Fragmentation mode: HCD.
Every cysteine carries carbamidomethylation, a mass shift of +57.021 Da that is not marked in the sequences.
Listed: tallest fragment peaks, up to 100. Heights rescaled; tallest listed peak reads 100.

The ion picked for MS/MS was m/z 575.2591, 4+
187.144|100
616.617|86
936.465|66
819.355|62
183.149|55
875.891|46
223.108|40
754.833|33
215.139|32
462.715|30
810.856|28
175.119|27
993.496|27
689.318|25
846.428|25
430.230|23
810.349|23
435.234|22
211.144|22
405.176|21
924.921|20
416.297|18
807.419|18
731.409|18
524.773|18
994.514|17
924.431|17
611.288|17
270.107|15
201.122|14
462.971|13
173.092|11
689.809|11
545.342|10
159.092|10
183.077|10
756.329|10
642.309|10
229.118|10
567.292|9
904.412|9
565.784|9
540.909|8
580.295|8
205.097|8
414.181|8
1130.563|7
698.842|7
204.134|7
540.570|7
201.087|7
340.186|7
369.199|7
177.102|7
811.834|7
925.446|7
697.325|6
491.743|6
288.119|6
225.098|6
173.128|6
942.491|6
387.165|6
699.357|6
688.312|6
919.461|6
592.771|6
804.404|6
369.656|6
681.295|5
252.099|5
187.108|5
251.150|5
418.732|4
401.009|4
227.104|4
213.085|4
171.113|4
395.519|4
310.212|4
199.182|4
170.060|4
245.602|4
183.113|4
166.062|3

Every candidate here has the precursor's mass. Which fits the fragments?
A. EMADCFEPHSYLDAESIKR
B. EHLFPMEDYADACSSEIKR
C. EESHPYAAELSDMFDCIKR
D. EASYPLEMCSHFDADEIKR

Choose D, EASYPLEMCSHFDADEIKR.

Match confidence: 99%
Fragment ions: 616.62: y15^3; 819.36: y13^2; 875.89: y14^2; 754.83: y12^2; 810.86: y13-NH3^2; 175.12: y1; 993.50: y8; 689.32: y11^2; 846.43: y7; 810.35: y13-H2O^2; 416.30: y3; 731.41: y6; 924.43: y15^2; 270.11: b3-H2O; 173.09: a2; 545.34: y4; 183.08: b2-H2O; 565.78: y9^2; 1130.56: y9; 201.09: b2; 340.19: PLE internal; 288.12: b3